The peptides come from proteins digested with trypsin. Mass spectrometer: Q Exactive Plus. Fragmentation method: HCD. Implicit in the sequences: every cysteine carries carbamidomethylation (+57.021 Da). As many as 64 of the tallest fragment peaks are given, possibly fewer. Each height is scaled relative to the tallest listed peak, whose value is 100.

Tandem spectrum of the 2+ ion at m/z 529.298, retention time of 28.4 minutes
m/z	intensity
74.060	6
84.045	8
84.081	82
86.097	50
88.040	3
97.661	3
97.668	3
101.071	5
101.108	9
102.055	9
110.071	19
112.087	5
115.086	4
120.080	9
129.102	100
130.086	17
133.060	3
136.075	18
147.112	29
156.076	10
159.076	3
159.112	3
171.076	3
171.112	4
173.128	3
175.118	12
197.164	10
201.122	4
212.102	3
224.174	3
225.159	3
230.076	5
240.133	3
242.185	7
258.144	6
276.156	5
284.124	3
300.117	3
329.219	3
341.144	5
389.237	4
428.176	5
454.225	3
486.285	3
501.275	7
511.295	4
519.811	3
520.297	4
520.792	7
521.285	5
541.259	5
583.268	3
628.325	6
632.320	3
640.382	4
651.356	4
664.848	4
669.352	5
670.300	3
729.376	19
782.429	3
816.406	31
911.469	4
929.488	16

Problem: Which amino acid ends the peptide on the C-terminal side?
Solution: It is lysine (K).

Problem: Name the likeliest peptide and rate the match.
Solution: KLSPNELEK (prob. 0.99)

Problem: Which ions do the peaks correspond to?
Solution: 129.102 [y1-H2O], 84.081 [imm(K-NH3)], 86.097 [imm(L/I)], 816.406 [y7], 147.112 [y1], 729.376 [y6], 130.086 [y1-NH3], 929.488 [y8], 101.108 [a1], 102.055 [imm(E)], 84.045 [imm(E-H2O)], 242.185 [b2], 258.144 [y2-H2O], 669.352 [b6], 276.156 [y2], 341.144 [int(PNE)], 428.176 [int(SPNE)], 520.297 [precursor-H2O(2+)], 911.469 [b8], 389.237 [y3], 583.268 [int(PNELE)], 632.320 [y5], 454.225 [int(PNEL)], 782.429 [b7], 225.159 [b2-NH3], 329.219 [b3], 224.174 [b2-H2O]

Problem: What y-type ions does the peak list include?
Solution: y1, y2, y3, y5, y6, y7 and y8.